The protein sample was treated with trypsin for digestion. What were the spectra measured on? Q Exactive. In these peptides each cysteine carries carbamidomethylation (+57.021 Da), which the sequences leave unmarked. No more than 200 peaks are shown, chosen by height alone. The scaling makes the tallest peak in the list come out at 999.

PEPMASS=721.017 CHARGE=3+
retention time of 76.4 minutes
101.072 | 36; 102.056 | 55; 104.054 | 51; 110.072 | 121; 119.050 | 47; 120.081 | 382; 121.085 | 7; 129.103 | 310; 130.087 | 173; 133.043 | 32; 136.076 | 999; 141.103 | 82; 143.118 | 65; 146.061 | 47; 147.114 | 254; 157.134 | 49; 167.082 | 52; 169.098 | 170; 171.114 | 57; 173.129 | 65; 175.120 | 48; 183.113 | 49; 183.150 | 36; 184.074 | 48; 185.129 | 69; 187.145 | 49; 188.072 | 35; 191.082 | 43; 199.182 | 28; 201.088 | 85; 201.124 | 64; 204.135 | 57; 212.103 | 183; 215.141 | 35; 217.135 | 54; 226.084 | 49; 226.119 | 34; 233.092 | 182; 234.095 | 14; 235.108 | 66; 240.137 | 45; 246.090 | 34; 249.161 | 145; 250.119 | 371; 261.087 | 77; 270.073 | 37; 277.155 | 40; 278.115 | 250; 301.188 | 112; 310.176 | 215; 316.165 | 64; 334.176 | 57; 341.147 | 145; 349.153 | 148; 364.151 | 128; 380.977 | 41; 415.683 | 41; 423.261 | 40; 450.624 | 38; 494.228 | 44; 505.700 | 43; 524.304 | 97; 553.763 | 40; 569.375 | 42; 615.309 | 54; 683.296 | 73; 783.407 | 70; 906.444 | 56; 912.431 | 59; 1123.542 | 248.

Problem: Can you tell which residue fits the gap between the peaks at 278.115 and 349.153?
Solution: Between the peaks lies a gap of 71.038, matching alanine (A), for which the residue mass is 71.037.

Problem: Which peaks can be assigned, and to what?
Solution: 147.114 [y1], 310.176 [y2], 423.261 [y3], 524.304 [y4], 783.407 [y6], 912.431 [y7], 1123.542 [y9], 278.115 [b2], 349.153 [b3], 129.103 [y1-H2O], 130.087 [y1-NH3], 553.763 [y9-NH3^2+], 261.087 [b2-NH3], 906.444 [b8-H2O], 250.119 [a2], 143.118 [int. LG-CO], 171.114 [int. LG], 173.129 [int. VT-CO], 183.113 [int. VT-H2O], 201.088 [int. AE], 201.124 [int. VT], 212.103 [int. NP], 235.108 [int. YA], 249.161 [int. YL-CO], 277.155 [int. YL], 334.176 [int. YLG], 341.147 [int. PNE], 364.151 [int. YAE], 102.056 [imm(E)], 133.043 [imm(C(cam))], 136.076 [imm(Y)]

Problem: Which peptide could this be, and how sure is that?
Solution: NYAEYLGLNPNECVTLYK
Confidence: 99%

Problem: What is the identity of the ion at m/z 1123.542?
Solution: m/z 1123.542 corresponds to y9, i.e. the last 9 residues (PNECVTLYK), charge 1+.

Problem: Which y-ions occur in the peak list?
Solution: y1, y2, y3, y4, y6, y7 and y9.

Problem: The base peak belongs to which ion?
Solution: The peak at m/z 136.076 comes from imm(Y), that is, the immonium ion of tyrosine.

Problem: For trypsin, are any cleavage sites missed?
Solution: None present.